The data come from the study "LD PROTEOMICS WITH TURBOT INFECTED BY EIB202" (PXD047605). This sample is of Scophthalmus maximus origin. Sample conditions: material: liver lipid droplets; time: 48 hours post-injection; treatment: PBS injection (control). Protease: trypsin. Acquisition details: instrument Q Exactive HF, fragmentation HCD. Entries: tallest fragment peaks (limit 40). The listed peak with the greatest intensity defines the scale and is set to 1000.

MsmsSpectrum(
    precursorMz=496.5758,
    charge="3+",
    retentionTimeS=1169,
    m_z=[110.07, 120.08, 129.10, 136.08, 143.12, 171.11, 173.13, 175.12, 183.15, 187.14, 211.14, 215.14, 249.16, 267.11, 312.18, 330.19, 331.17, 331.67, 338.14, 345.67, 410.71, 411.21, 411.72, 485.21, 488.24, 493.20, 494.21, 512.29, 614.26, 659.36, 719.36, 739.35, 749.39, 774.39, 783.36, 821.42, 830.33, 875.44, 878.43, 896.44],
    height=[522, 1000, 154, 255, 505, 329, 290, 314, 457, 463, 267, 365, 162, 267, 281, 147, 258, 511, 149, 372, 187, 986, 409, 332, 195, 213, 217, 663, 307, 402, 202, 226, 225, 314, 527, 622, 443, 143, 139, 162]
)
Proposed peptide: TLYLEEPDASGHR (0.60)
Interpreted peaks: 110.07: imm. H | 136.08: imm. Y | 175.12: y1 | 187.14: a2 | 215.14: b2 | 312.18: y2 | 739.35: y7